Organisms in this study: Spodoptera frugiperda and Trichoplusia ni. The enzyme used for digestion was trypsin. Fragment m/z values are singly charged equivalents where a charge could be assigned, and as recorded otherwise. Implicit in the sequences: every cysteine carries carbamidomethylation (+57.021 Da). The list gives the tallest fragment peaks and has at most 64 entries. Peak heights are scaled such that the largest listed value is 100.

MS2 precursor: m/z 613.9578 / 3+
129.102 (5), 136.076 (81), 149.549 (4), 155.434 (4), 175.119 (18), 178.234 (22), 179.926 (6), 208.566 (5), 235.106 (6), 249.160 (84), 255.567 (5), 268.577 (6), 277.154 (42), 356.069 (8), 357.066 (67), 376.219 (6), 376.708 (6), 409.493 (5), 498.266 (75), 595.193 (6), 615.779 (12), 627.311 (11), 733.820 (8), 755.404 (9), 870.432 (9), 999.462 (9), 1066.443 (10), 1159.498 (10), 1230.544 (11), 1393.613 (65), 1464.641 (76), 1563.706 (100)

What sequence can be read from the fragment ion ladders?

With m/z 613.9578 and charge 3+, the precursor has a neutral mass of 1838.852 Da.

y series, C-terminal end first, starting from the mass of water plus a proton (19.018):
y1 175.119: +156.101 = R
y 498.266: +323.147 = a mass that would fit H + W
y 627.311: +129.045 = E
y 755.404: +128.093 = K
y 870.432: +115.028 = D
y 999.462: +129.030 = E
y 1159.498: +160.036 = C(+57.02)
y 1230.544: +71.046 = A
y 1393.613: +163.069 = Y
y 1464.641: +71.028 = A
y 1563.706: +99.065 = V
From the last y ion to the intact peptide (MH+): 276.15 = a mass that would fit L/I + Y

We read the b series from the N-terminus, starting from a proton (1.007):
b2 277.154: +276.147 = a mass that would fit L/I + Y
b3 376.219: +99.065 = V

The steps fix <276.147>VAYACEDKE<323.147>R, where a mass stands for residues that they leave open.

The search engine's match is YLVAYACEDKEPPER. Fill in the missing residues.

276.147: YL, 276.147 by calculation
323.147: PPE, 323.148 by calculation
Whole peptide: calculated 1838.851 Da, measured 1838.852.

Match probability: 0.99
Peak labels: 175.119 y1 | 498.266 y4 | 627.311 y5 | 755.404 y6 | 870.432 y7 | 999.462 y8 | 1159.498 y9 | 1230.544 y10 | 615.779 y10^2 | 1393.613 y11 | 1464.641 y12 | 1563.706 y13 | 277.154 b2 | 376.219 b3 | 249.160 a2 | 235.106 int. AY | 136.076 immonium Y